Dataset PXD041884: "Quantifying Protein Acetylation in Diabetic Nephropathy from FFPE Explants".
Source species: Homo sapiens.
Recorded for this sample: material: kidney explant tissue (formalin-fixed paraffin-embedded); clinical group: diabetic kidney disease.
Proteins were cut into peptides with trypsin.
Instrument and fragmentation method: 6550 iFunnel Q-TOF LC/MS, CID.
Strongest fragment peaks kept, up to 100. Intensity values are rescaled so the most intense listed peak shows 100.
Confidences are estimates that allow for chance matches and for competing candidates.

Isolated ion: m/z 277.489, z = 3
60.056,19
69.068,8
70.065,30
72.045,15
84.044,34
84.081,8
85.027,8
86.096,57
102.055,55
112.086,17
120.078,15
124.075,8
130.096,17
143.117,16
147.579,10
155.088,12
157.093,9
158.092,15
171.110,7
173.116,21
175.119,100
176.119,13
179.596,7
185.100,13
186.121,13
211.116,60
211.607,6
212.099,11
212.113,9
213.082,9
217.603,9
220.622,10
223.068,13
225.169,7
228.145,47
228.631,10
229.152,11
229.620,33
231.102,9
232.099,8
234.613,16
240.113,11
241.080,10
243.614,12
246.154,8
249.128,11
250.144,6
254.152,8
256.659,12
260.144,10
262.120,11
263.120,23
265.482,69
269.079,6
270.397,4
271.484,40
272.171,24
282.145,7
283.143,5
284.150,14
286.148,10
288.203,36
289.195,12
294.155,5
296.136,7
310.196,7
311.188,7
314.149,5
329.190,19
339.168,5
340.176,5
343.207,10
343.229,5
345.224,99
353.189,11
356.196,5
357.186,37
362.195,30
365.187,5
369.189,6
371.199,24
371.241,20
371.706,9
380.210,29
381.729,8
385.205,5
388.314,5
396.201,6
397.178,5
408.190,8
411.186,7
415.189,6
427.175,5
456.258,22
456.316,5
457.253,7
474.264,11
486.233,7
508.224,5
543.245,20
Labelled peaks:
175.12,y1
288.20,y2
345.22,y3
173.12,y3^2
474.26,y4
380.21,y6^2
228.15,b2
357.19,b3
486.23,b4
243.61,b4^2
543.25,b5
158.09,y1-NH3
456.26,y4-H2O
228.63,y4-H2O^2
371.20,y6-H2O^2
211.12,b2-NH3
234.61,b4-H2O^2
263.12,b5-H2O^2
329.19,a3
271.48,p-H2O^3
286.15,int(RE)
84.04,immonium E-H2O
86.10,immonium L/I
102.06,immonium E
112.09,immonium R-NH3
Peptide matches: {"AREEGIR": "65%", "AREEGLR": "35%"}
Neutral mass: 829.445 Da